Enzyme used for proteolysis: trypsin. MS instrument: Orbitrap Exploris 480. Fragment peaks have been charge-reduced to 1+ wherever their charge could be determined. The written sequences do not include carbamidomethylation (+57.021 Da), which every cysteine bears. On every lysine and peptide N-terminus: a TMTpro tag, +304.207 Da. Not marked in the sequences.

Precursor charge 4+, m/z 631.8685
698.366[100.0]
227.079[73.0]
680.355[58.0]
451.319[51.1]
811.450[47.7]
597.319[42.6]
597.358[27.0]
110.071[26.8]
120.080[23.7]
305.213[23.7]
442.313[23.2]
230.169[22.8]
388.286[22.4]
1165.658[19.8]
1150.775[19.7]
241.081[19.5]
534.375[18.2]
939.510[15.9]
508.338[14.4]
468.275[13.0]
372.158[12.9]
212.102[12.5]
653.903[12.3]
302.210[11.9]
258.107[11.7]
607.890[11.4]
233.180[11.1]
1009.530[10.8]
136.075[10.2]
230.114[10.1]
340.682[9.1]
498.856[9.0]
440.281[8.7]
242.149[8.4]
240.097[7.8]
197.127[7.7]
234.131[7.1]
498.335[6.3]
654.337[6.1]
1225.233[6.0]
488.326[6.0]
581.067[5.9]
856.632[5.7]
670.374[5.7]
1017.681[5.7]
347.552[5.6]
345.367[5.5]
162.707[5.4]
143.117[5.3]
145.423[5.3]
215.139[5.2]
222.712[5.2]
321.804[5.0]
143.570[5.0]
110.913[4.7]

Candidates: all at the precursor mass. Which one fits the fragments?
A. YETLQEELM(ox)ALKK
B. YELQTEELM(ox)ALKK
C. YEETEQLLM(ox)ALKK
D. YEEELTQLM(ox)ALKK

The answer is A. Totals of matched b and y ions: 10 for A, 8 for B, 7 for C and 7 for D.

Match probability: 99%
Fragment annotation:
136.08,Y immonium
197.13,internal TL-H2O
215.14,internal TL
230.11,internal QE-CO
240.10,internal QE-H2O
242.15,internal LQ
258.11,internal QE
305.21,tag ion
440.28,a1
442.31,y2(2+)
451.32,y1
468.28,b1
498.86,y3(2+)
534.38,y4(2+)
597.32,b2
607.89,y5(2+)
670.37,a3
680.36,b3-H2O
698.37,b3
811.45,b4
939.51,b5
1150.78,y5-CH4SO